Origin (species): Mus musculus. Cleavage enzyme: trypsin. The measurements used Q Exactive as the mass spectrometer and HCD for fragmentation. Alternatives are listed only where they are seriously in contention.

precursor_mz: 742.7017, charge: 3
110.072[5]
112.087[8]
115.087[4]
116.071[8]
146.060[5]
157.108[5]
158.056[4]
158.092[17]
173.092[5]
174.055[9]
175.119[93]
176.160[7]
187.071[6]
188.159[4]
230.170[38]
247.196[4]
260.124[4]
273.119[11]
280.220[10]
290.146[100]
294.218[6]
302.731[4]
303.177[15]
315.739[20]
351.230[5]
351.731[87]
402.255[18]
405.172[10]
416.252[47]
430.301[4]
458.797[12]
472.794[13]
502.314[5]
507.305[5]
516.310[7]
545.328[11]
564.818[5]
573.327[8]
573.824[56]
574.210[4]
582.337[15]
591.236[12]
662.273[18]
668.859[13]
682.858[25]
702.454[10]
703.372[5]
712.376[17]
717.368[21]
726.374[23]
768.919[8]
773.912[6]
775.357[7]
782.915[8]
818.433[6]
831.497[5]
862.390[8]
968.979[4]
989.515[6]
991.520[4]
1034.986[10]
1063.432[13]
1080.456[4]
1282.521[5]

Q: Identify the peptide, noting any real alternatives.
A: (+229.16)-K(+229.16)DELSDW(+31.99)SLAGEDDR
Confidence: very likely

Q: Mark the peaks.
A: [(112.087, "immonium R-NH3"), (157.108, "y1-H2O"), (158.092, "y1-NH3"), (175.119, "y1"), (187.071, "int(GE)"), (230.170, "tag ion"), (273.119, "y2-NH3"), (290.146, "y2"), (294.218, "b1++"), (351.731, "b2++"), (405.172, "y3"), (416.252, "b3++"), (472.794, "b4++"), (507.305, "b5-H2O++"), (516.310, "b5++"), (564.818, "b6-H2O++"), (573.824, "b6++"), (574.210, "y5-NH3"), (591.236, "y5"), (662.273, "y6"), (682.858, "b7++"), (702.454, "b2"), (717.368, "b8-H2O++"), (726.374, "b8++"), (773.912, "b9-H2O++"), (775.357, "y7"), (782.915, "b9++"), (818.433, "b10++"), (831.497, "b3"), (862.390, "y8"), (968.979, "b13++"), (1063.432, "y9-NH3"), (1080.456, "y9"), (1282.521, "y11")]

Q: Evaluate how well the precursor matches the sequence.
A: m/z (calc) = 742.7024; error = -0.9 ppm.

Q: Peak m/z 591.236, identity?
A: m/z 591.236 corresponds to y5, i.e. the last 5 residues (GEDDR), charge 1+.